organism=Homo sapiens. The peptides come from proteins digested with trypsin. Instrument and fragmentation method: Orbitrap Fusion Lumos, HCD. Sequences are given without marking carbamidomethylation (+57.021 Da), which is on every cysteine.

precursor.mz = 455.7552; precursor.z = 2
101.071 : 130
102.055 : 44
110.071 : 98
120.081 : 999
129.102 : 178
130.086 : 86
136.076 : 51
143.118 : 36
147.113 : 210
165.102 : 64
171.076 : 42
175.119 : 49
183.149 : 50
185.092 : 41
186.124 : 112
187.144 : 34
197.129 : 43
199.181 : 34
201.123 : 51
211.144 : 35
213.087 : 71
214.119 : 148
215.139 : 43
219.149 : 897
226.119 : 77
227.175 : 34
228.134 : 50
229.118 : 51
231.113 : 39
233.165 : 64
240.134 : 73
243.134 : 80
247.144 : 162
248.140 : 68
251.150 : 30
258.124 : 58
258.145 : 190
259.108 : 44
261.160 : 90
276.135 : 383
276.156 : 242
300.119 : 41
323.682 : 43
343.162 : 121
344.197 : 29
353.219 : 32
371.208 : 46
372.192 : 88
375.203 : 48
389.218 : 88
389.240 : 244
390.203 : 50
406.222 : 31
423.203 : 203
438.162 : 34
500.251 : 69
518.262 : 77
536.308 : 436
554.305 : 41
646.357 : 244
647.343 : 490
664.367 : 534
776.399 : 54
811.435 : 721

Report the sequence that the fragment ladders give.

The precursor ion (m/z 455.7552, charge 2+) has a neutral mass of 909.496 Da.

Starting from water plus a proton (19.018), the y series reads from the C-terminus:
y1 147.113: +128.095 = K
y2 276.156: +129.043 = E
y3 389.240: +113.084 = L/I
y4 536.308: +147.068 = F
y5 664.367: +128.059 = Q
y6 811.435: +147.068 = F
Beyond the last y ion, up to the whole peptide (MH+): 99.07 = V

Start at 1.007 (a proton) and follow the b series from the N-terminus:
b2 247.144: +246.137 = a gap that could be F + V
b3 375.203: +128.059 = Q

The matched peptide is VFQFLEK, calculated mass 909.496 Da. The masses do not tell L from I, so that choice is not read from the ladders.

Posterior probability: 98%
Peak identities:
101.071,imm. Q
102.055,imm. E
120.081,imm. F
129.102,y1-H2O
130.086,y1-NH3
147.113,y1
215.139,internal LE-CO
219.149,a2
233.165,internal FL-CO
243.134,internal LE
247.144,b2
248.140,internal FQ-CO
258.145,y2-H2O
261.160,internal FL
276.135,internal FQ
276.156,y2
323.682,y5-H2O^2
372.192,internal FLE-H2O
375.203,b3
389.218,internal QFL
389.240,y3
390.203,internal FLE
406.222,y6^2
423.203,internal FQF
518.262,internal QFLE
536.308,y4
646.357,y5-H2O
647.343,y5-NH3
664.367,y5
811.435,y6